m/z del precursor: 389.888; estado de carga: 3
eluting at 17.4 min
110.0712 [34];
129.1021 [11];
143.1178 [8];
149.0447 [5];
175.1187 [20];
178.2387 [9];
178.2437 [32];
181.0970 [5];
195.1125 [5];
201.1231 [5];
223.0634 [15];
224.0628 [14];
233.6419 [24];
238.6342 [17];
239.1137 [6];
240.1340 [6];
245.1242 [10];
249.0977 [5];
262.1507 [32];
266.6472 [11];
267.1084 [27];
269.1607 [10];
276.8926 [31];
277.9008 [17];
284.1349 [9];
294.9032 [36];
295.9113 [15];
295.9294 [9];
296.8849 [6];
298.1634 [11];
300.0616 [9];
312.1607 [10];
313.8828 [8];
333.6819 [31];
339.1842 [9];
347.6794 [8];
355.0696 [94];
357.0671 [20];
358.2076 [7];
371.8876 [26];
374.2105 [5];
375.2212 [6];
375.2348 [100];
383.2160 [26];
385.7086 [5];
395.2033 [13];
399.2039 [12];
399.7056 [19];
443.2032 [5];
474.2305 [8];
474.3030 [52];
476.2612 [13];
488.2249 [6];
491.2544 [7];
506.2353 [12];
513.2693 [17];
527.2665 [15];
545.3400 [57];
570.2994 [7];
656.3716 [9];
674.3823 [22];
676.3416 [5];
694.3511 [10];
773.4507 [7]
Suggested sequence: HEKVEAVLSR - near certain, 99%
Modifications: none
Elemental formula: C50H86N16O16
Monoisotopic mass: 1166.6408 Da
Intensity explained: 42%
Cleavages seen: 8 of 9
Protein: EMILIN-1 (EMILIN1, Q9Y6C2)
Protein's organism: Homo sapiens
Neutral mass: 1166.642 Da
Identified fragments:
175.1187 y1 +R
262.1507 y2 +S
375.2348 y3 +L
474.3030 y4 +V
545.3400 y5 +A
674.3823 y6 +E
773.4507 y7 +V
267.1084 b2 +HE
395.2033 b3 +K
312.1607 b5++ +VE
694.3511 b6 +A
347.6794 b6++
245.1242 y2-NH3
358.2076 y3-NH3
656.3716 y6-H2O
249.0977 b2-H2O
476.2612 b4-H2O
238.6342 b4-H2O++
676.3416 b6-H2O
239.1137 a2
201.1231 LS internal
110.0712 Imm-H

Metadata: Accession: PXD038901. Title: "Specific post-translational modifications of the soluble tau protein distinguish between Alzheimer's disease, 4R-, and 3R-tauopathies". Origin (species): Homo sapiens. The sample: material: post mortem brain cortex. The sample was digested using trypsin. Setup: Orbitrap Fusion Lumos, HCD.